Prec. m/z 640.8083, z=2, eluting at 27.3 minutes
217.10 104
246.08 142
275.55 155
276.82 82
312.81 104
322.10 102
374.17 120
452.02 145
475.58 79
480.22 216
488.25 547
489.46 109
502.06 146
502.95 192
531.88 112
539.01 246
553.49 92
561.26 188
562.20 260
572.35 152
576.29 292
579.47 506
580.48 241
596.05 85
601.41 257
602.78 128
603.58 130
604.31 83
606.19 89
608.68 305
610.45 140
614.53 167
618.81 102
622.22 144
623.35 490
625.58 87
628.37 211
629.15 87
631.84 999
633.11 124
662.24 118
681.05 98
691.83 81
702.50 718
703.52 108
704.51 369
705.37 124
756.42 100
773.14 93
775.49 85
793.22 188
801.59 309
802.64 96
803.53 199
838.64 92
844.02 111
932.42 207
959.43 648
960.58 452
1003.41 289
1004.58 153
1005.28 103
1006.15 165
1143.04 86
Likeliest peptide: C[Propionamide]M[Oxidation]GTVTLNQAR (0.90)
PTMs: propionamide on C1 and oxidation on M2
Molecular formula: C50H89N17O18S2
Calculated mass: 1279.6013 Da
Intensity explained: 48%
Backbone bonds with an ion: 7 of 10
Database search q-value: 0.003
Source protein: Cathelicidin antimicrobial peptide (CAMP, P49913)
Residues: 108-118
Precursor neutral mass: 1279.602 Da
Residues whose order the peaks leave open: C1-M2, G3-T4, A10-R11
Peak identities:
217.10 104 unassigned
246.08 142 y2
275.55 155 unassigned
276.82 82 unassigned
312.81 104 unassigned
322.10 102 b2
374.17 120 y3
452.02 145 y8^2 or a4
475.58 79 unassigned
480.22 216 b4
488.25 547 y4
489.46 109 unassigned
502.06 146 unassigned
502.95 192 unassigned
531.88 112 unassigned
539.01 246 unassigned
553.49 92 unassigned
561.26 188 b5-H2O
562.20 260 unassigned
572.35 152 unassigned
576.29 292 unassigned
579.47 506 b5
580.48 241 b5+i
596.05 85 unassigned
601.41 257 y5
602.78 128 unassigned
603.58 130 unassigned
604.31 83 unassigned
606.19 89 unassigned
608.68 305 unassigned
610.45 140 unassigned
614.53 167 unassigned
618.81 102 unassigned
622.22 144 unassigned
623.35 490 unassigned
625.58 87 unassigned
628.37 211 unassigned
629.15 87 unassigned
631.84 999 p-H2O^2
633.11 124 unassigned
662.24 118 b6-H2O
681.05 98 unassigned
691.83 81 unassigned
702.50 718 y6
703.52 108 y6+i
704.51 369 unassigned
705.37 124 unassigned
756.42 100 unassigned
773.14 93 unassigned
775.49 85 b7-H2O
793.22 188 b7
801.59 309 y7
802.64 96 y7+i
803.53 199 unassigned
838.64 92 unassigned
844.02 111 unassigned
932.42 207 unassigned
959.43 648 y9
960.58 452 y9+i
1003.41 289 unassigned
1004.58 153 unassigned
1005.28 103 unassigned
1006.15 165 unassigned
1143.04 86 unassigned

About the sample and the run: The analysed material came from Homo sapiens. The sample: run type: fraction series; strain: OECM-1 and SCC4 cell lysate (mixed); material: antigens immunoprecipitated with salivary IgA; treatment: pull-down with pooled salivary IgA (peptide M beads); extract: SDS-PAGE in-gel tryptic digest; fraction: gel slice 10. Enzyme: trypsin. Data were collected with CID fragmentation on LTQ Orbitrap XL. Fragment masses are of low resolution, good to about 0.5 m/z.